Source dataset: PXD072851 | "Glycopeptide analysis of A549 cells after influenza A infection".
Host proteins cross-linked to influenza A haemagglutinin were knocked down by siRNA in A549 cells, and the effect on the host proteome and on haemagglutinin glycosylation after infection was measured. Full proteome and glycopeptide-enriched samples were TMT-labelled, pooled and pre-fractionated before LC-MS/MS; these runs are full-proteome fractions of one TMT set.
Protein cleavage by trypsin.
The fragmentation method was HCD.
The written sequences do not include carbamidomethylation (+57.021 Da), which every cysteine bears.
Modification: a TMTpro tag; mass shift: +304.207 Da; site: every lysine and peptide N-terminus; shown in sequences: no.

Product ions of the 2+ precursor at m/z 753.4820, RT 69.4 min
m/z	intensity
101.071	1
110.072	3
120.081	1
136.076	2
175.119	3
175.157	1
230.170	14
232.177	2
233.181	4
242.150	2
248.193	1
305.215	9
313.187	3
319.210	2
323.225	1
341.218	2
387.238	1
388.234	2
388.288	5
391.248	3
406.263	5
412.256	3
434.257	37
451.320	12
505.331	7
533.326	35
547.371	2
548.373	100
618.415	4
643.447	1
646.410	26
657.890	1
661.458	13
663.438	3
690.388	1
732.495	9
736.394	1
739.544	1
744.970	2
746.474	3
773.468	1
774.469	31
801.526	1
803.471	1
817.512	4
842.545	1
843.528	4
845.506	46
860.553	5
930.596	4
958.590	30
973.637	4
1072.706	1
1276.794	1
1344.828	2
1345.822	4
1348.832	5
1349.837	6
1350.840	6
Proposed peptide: EVIQALPK (secure)
Theoretical neutral mass: 1504.9474 Da | Backbone bonds with an ion: 7 of 7 | Source protein: Symplekin (SYMPK, Q92797) | Protein's organism: Homo sapiens | Precursor neutral mass: 1504.949 Da
Peak annotations:
y1	451.320
y2	548.373
y3	661.458
y4	732.495
y5	860.553
y6	973.637
y7	1072.706
b1	434.257
b2	533.326
b3	646.410
b4	774.469
b5	845.506
b6	958.590
y3-18	643.447
y5-17	843.528
a1	406.263
a2	505.331
a3	618.415
a4	746.474
a5	817.512
a6	930.596
precursor-17^2+	744.970
int(IQ)	242.150
int(IQA)	313.187
int(VIQ)	341.218
int(VIQA)	412.256
imm(Q)	101.071
cleaved tag	305.215